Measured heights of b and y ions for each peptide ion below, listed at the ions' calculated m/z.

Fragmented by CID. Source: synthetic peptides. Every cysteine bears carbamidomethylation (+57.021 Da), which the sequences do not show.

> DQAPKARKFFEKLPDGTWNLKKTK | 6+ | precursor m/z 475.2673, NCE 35
147.113 : 1.2% y1
206.483 : 0.1% y5+++
244.093 : 5.0% b2
244.497 : 5.0% y6+++
248.160 : 0.5% y2
256.477 : 0.4% b7+++
299.175 : 0.5% b8+++
306.161 : 0.3% b6++
306.524 : 0.3% y7+++
309.221 : 0.8% y5++
315.130 : 0.7% b3
340.206 : 0.7% y8+++
348.198 : 1.0% b9+++
359.213 : 0.7% y9+++
366.242 : 1.1% y6++
376.255 : 1.8% y3
384.212 : 1.3% b7++
397.221 : 1.0% b10+++
397.556 : 1.0% y10+++
429.907 : 5.5% y11+++
448.259 : 7.6% b8++
459.282 : 24.0% y7++
504.350 : 6.6% y4
509.806 : 2.3% y8++
510.300 : 14.1% y13+++
520.628 : 3.5% b13+++
521.793 : 100.0% b9++
538.317 : 35.4% y9++
540.278 : 17.4% b5
553.314 : 5.1% y14+++
591.321 : 5.6% b15+++
595.830 : 10.2% y10++
602.337 : 3.5% y15+++
610.328 : 2.9% b16+++
611.315 : 1.3% b6
617.434 : 1.8% y5
644.356 : 4.3% y11++
651.359 : 2.1% y16+++
659.849 : 1.6% b11++
723.896 : 0.8% b12++
731.477 : 0.5% y6
780.438 : 1.2% b13++
781.746 : 0.4% b20+++
824.445 : 0.1% b21+++
829.467 : 0.5% y14++
844.820 : 0.1% y21+++
867.143 : 0.1% b22+++
886.478 : 0.1% b15++
895.511 : 0.2% b8
900.826 : 0.1% b23+++
903.001 : 0.1% y15++
917.557 : 0.1% y7
965.513 : 0.1% b17++
976.536 : 0.1% y16++
1018.604 : 0.1% y8
1040.583 : 0.1% y17++
1042.579 : 0.1% b9
1058.552 : 0.1% b18++
1075.626 : 0.1% y9
1115.574 : 0.1% b19++
1154.152 : 0.1% y19++
1172.116 : 0.1% b20++
1266.726 : 0.1% y21++
1287.706 : 0.1% y11
1350.735 : 0.1% b23++

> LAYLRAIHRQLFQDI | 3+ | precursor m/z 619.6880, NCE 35
185.128 : 1.9% b2
247.129 : 6.1% y2
309.192 : 0.5% b5++
348.192 : 1.0% b3
375.187 : 3.6% y3
401.253 : 2.9% b7++
460.253 : 3.1% y7++
461.276 : 3.5% b4
469.782 : 6.9% b8++
522.256 : 5.9% y4
528.783 : 12.7% y8++
547.833 : 6.4% b9++
585.325 : 7.2% y9++
611.862 : 4.4% b10++
635.340 : 0.6% y5
668.404 : 34.5% b11++
688.414 : 1.4% b6
698.894 : 3.0% y11++
741.938 : 48.9% b12++
755.436 : 7.0% y12++
763.398 : 2.9% y6
801.498 : 4.4% b7
805.968 : 100.0% b13++
836.968 : 56.9% y13++
863.481 : 88.8% b14++
872.486 : 28.5% y14++
919.500 : 2.5% y7
938.557 : 3.0% b8
1056.558 : 2.1% y8

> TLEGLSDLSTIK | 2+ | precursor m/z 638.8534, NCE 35
215.139 : 20.0% b2
260.197 : 4.0% y2
344.182 : 12.5% b3
361.245 : 11.9% y3
382.213 : 0.2% y7++
401.203 : 4.8% b4
438.755 : 1.4% y8++
448.277 : 27.2% y4
467.266 : 0.4% y9++
514.287 : 31.0% b5
531.787 : 29.9% y10++
561.361 : 10.4% y5
588.330 : 4.3% y11++
601.319 : 5.9% b6
676.388 : 23.8% y6
716.346 : 4.4% b7
763.420 : 94.5% y7
829.430 : 11.7% b8
876.504 : 15.5% y8
916.462 : 9.3% b9
933.525 : 61.7% y9
1017.510 : 2.6% b10
1062.568 : 100.0% y10
1130.594 : 6.4% b11
1175.652 : 0.1% y11

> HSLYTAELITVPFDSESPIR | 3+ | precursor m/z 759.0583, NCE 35
225.098 : 0.1% b2
251.126 : 0.9% b4++
288.203 : 0.8% y2
301.169 : 0.4% y5++
337.169 : 0.2% b6++
338.182 : 0.2% b3
385.256 : 5.0% y3
401.690 : 1.2% b7++
402.198 : 0.7% y7++
458.232 : 8.0% b8++
472.288 : 8.8% y4
475.733 : 0.4% y8++
501.246 : 1.3% b4
514.774 : 8.0% b9++
524.259 : 25.0% y9++
565.298 : 14.1% b10++
573.793 : 5.1% y10++
601.330 : 3.1% y5
602.293 : 1.3% b5
614.832 : 9.0% b11++
624.317 : 2.7% y11++
663.359 : 3.6% b12++
673.330 : 3.8% b6
680.859 : 2.3% y12++
688.362 : 3.4% y6
736.893 : 3.3% b13++
737.401 : 9.5% y13++
794.406 : 0.6% b14++
802.373 : 6.6% b7
803.389 : 5.7% y7
837.441 : 0.6% y15++
837.922 : 0.6% b15++
902.444 : 7.7% b16++
915.457 : 8.3% b8
945.960 : 3.9% b17++
950.458 : 4.4% y8
969.496 : 1.5% y17++
994.486 : 0.2% b18++
1028.541 : 5.4% b9
1047.510 : 100.0% y9
1069.554 : 0.8% y19++
1129.589 : 3.5% b10
1146.579 : 5.5% y10
1228.657 : 8.7% b11
1247.627 : 3.2% y11
1360.711 : 0.7% y12

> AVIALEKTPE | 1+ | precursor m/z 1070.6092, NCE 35
346.161 : 0.2% y3
355.234 : 2.4% b4
468.318 : 4.2% b5
474.256 : 1.8% y4
597.361 : 15.0% b6
603.298 : 0.8% y5
716.383 : 0.6% y6
725.456 : 10.9% b7
787.420 : 0.7% y7
826.503 : 100.0% b8
900.504 : 0.6% y8
923.556 : 3.2% b9
999.572 : 0.1% y9

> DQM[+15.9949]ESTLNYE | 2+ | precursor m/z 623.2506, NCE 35
244.093 : 4.0% b2
311.124 : 69.7% y2
391.128 : 8.7% b3
425.167 : 59.1% y3
520.171 : 34.7% b4
538.251 : 39.0% y4
607.203 : 53.4% b5
639.298 : 41.2% y5
708.250 : 29.5% b6
726.330 : 28.0% y6
821.335 : 84.8% b7
855.373 : 9.9% y7
935.378 : 100.0% b8
1002.408 : 5.8% y8
1098.441 : 68.6% b9
1130.467 : 0.1% y9

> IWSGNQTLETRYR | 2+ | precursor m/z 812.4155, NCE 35
300.171 : 15.5% b2
338.182 : 18.1% y2
387.203 : 10.3% b3
419.233 : 0.9% y6++
444.224 : 3.3% b4
469.756 : 1.4% y7++
494.283 : 3.6% y3
558.267 : 9.7% b5
590.807 : 12.2% y9++
595.331 : 100.0% y4
619.318 : 16.8% y10++
643.828 : 2.2% b11++
662.834 : 43.4% y11++
686.326 : 7.8% b6
724.374 : 10.5% y5
725.360 : 8.1% b12++
755.873 : 45.0% y12++
787.373 : 7.2% b7
837.458 : 12.7% y6
900.457 : 6.6% b8
938.505 : 10.0% y7
1029.500 : 15.2% b9
1066.564 : 3.9% y8
1130.548 : 1.2% b10
1180.607 : 1.0% y9
1237.628 : 3.6% y10
1286.649 : 15.8% b11
1324.660 : 14.5% y11
1449.712 : 25.2% b12

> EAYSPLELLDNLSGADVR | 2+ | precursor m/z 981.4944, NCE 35
274.187 : 3.7% y2
364.150 : 3.0% b3
389.214 : 28.3% y3
451.182 : 9.0% b4
460.251 : 6.4% y4
473.733 : 0.9% y9++
517.273 : 48.1% y5
530.275 : 4.0% y10++
548.235 : 2.7% b5
604.305 : 79.5% y6
651.338 : 6.5% y12++
661.319 : 7.5% b6
717.389 : 31.3% y7
756.407 : 63.1% y14++
790.362 : 22.3% b7
799.923 : 22.8% y15++
831.432 : 48.3% y8
881.455 : 24.5% y16++
903.446 : 26.9% b8
916.973 : 9.2% y17++
946.459 : 100.0% y9
1016.530 : 24.9% b9
1059.543 : 75.2% y10
1131.557 : 19.2% b10
1172.627 : 66.7% y11
1245.600 : 12.4% b11
1301.670 : 31.1% y12
1358.684 : 29.0% b12
1414.754 : 6.0% y13
1445.716 : 17.0% b13
1502.737 : 5.4% b14
1511.806 : 64.2% y14
1573.774 : 16.6% b15
1598.838 : 17.4% y15
1688.801 : 17.9% b16
1761.902 : 0.4% y16
1787.870 : 6.8% b17

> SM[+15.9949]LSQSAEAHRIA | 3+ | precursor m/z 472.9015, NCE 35
180.124 : 0.3% y3++
203.139 : 0.6% y2
235.075 : 17.1% b2
248.653 : 0.8% y4++
284.172 : 4.7% y5++
348.159 : 7.3% b3
359.240 : 3.4% y3
384.212 : 3.9% y7++
427.728 : 100.0% y8++
435.191 : 3.4% b4
491.757 : 3.0% y9++
496.299 : 3.8% y4
535.273 : 38.8% y10++
563.249 : 0.9% b5
567.336 : 2.3% y5
591.815 : 97.7% y11++
607.783 : 3.3% b11++
650.281 : 1.5% b6
664.325 : 28.1% b12++
665.333 : 8.2% y12++
696.379 : 2.9% y6
721.319 : 0.7% b7
767.416 : 1.3% y7
850.361 : 0.3% b8
854.448 : 6.8% y8
921.398 : 0.1% b9
982.506 : 0.1% y9

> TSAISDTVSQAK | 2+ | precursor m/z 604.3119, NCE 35
189.087 : 2.7% b2
218.150 : 3.1% y2
260.124 : 13.7% b3
317.182 : 0.1% y6++
346.208 : 6.6% y3
373.208 : 18.5% b4
418.211 : 0.4% y8++
433.241 : 25.1% y4
460.240 : 5.2% b5
474.753 : 2.0% y9++
510.272 : 6.9% y10++
532.309 : 8.0% y5
553.788 : 1.9% y11++
575.267 : 4.6% b6
633.357 : 9.7% y6
676.315 : 3.3% b7
748.384 : 23.9% y7
775.383 : 9.9% b8
835.416 : 100.0% y8
862.415 : 4.1% b9
948.500 : 22.3% y9
990.474 : 5.0% b10
1019.537 : 20.0% y10
1061.511 : 5.8% b11
1106.569 : 0.4% y11

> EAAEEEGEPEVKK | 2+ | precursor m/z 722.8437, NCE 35
201.087 : 0.2% b2
272.124 : 3.0% b3
275.208 : 8.7% y2
365.211 : 0.6% y6++
374.276 : 12.9% y3
393.721 : 0.2% y7++
401.167 : 5.0% b4
458.243 : 1.1% y8++
503.319 : 1.8% y4
522.764 : 6.9% y9++
530.209 : 7.1% b5
587.285 : 12.6% y10++
600.372 : 100.0% y5
622.804 : 51.1% y11++
649.791 : 0.9% b12++
658.322 : 19.3% y12++
659.252 : 9.4% b6
716.273 : 0.1% b7
729.414 : 2.6% y6
786.436 : 65.9% y7
845.316 : 22.3% b8
915.478 : 47.0% y8
942.369 : 1.1% b9
1044.521 : 36.5% y9
1071.411 : 7.7% b10
1170.480 : 10.6% b11
1173.563 : 11.3% y10
1244.600 : 5.8% y11
1298.575 : 5.0% b12
1315.638 : 0.2% y12

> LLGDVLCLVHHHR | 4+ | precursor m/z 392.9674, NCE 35
175.119 : 1.5% y1
196.103 : 0.1% y4+++
225.122 : 1.1% y3++
227.175 : 10.2% b2
229.126 : 1.1% y5+++
266.821 : 0.7% y6+++
284.197 : 0.2% b3
293.651 : 3.2% y4++
312.178 : 1.0% y2
320.164 : 7.5% y7+++
343.186 : 6.7% y5++
357.859 : 5.9% y8+++
399.728 : 4.9% y6++
419.897 : 0.1% b11+++
429.224 : 0.7% y10+++
448.231 : 100.0% y11+++
465.584 : 1.6% b12+++
479.743 : 44.3% y7++
485.926 : 27.6% y12+++
498.292 : 17.6% b5
536.285 : 15.6% y8++
560.813 : 0.5% b10++
585.819 : 6.7% y9++
586.296 : 6.7% y4
611.376 : 3.4% b6
629.342 : 0.3% b11++
643.333 : 1.2% y10++
671.844 : 1.0% y11++
685.364 : 0.3% y5
728.385 : 0.1% y12++
771.407 : 0.6% b7
884.491 : 0.1% b8

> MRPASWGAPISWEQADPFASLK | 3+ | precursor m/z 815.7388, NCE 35
260.197 : 2.9% y2
272.139 : 6.8% b5++
283.171 : 0.3% y5++
288.149 : 5.7% b2
331.697 : 5.0% y6++
347.229 : 10.1% y3
365.179 : 0.5% b6++
385.202 : 1.0% b3
389.211 : 2.7% y7++
393.689 : 1.0% b7++
418.266 : 3.3% y4
429.208 : 3.2% b8++
456.239 : 2.3% b4
477.734 : 6.3% b9++
488.759 : 2.0% y9++
534.276 : 10.3% b10++
543.271 : 4.9% b5
553.280 : 6.1% y10++
565.334 : 4.1% y5
646.320 : 8.7% y11++
662.387 : 58.8% y6
670.832 : 15.2% b12++
689.836 : 13.5% y12++
729.350 : 11.6% b6
735.353 : 70.0% b13++
746.378 : 6.8% y13++
777.414 : 83.1% y7
786.372 : 22.8% b7
794.904 : 100.0% y14++
799.383 : 89.0% b14++
830.422 : 6.0% y15++
834.901 : 26.3% b15++
848.451 : 54.9% y8
857.409 : 41.4% b8
940.941 : 2.7% b17++
951.973 : 3.7% y17++
954.461 : 6.0% b9
976.510 : 41.7% y9
1049.994 : 37.9% b19++
1067.546 : 31.2% b10
1105.552 : 42.3% y10
1150.052 : 23.4% b21++
1154.578 : 12.4% b11
1291.632 : 9.1% y11
1340.657 : 4.5% b12
1378.664 : 6.8% y12
1469.699 : 5.2% b13
1491.748 : 0.3% y13

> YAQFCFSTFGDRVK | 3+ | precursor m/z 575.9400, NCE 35
201.645 : 0.8% y3++
235.108 : 8.9% b2
246.181 : 0.2% y2
259.158 : 0.1% y4++
287.669 : 0.2% y5++
361.203 : 0.7% y6++
363.166 : 4.0% b3
402.282 : 1.0% y3
411.727 : 0.2% y7++
455.243 : 2.0% y8++
510.235 : 2.5% b4
517.309 : 0.3% y4
528.777 : 3.9% y9++
574.331 : 0.1% y5
608.793 : 7.0% y10++
670.265 : 0.5% b5
682.327 : 56.4% y11++
721.399 : 1.0% y6
740.819 : 0.7% b12++
746.356 : 100.0% y12++
781.875 : 27.1% y13++
790.354 : 0.6% b13++
817.334 : 0.4% b6
822.447 : 0.4% y7
904.366 : 0.2% b7
909.479 : 0.2% y8
1005.413 : 0.3% b8
1056.547 : 0.1% y9
1152.482 : 0.1% b9
1209.503 : 0.1% b10
1216.578 : 0.1% y10
1324.530 : 0.2% b11
1363.646 : 0.1% y11
1480.631 : 0.1% b12